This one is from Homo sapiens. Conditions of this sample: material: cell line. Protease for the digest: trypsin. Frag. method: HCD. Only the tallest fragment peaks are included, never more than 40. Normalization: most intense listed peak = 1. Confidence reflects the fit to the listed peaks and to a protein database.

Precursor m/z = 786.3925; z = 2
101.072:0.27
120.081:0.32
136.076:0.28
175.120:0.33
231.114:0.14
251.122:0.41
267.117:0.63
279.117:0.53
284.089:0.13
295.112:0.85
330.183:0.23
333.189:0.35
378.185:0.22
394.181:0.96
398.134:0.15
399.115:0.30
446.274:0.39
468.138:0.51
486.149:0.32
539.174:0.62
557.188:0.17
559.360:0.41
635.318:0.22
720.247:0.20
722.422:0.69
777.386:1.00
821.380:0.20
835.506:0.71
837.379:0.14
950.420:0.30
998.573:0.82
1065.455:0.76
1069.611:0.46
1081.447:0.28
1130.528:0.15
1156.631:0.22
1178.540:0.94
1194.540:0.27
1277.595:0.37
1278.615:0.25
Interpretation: QN[Deamidated]GDSAYLYLLSAR
Conf.: 99%
Modifications: deamidation on N2 | Molecular formula: C69H106N18O24 | Bond coverage: 9 of 13 | Protein: RanBP-type and C3HC4-type zinc finger-containing protein 1 (RBCK1, Q9BYM8) | Organism: Homo sapiens | Stretches of unproven order: Q1-D4, S12-A13
Fragment annotation: 101.07 is a1 | 136.08 is imm Y | 175.12 is y1 | 284.09 is b3-NH3 | 333.19 is y3 | 398.13 is b4-H2O | 399.12 is b4-NH3 | 446.27 is y4 | 486.15 is b5-NH3 | 557.19 is b6-NH3 | 559.36 is y5 | 720.25 is b7-NH3 | 722.42 is y6 | 777.39 is p-H2O^2 | 835.51 is y7 | 998.57 is y8 | 1069.61 is y9 | 1156.63 is y10